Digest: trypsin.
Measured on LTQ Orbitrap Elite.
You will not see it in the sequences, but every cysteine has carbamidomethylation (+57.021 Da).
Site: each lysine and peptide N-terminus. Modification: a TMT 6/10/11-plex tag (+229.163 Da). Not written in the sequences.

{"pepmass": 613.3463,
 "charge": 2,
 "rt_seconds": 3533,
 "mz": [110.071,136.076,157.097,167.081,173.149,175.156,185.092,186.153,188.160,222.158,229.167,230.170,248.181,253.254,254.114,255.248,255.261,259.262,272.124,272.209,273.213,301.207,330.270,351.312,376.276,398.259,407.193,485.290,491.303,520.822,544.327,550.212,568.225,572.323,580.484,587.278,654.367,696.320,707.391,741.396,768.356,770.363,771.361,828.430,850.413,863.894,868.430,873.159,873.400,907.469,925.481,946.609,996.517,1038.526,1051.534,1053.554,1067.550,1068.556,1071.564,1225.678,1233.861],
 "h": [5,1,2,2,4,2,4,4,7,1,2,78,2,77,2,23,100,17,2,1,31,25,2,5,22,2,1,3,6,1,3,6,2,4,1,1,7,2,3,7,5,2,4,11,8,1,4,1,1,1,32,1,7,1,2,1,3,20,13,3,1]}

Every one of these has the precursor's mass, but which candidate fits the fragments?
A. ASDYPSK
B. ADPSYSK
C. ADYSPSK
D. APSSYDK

Select D (APSSYDK).

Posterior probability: 0.99
Annotated peaks:
m/z 230.170: whole tag
m/z 925.481: y6
m/z 273.213: a1
m/z 301.207: b1
m/z 376.276: y1
m/z 828.430: y5
m/z 850.413: b6
m/z 741.396: y4
m/z 654.367: y3
m/z 491.303: y2
m/z 550.212: int PSSYD
m/z 572.323: b4
m/z 1225.678: precursor
m/z 485.290: b3
m/z 544.327: a4
m/z 272.124: int PSS
m/z 254.114: int PSS-H2O
m/z 398.259: b2
m/z 907.469: y6-H2O
m/z 136.076: immonium Y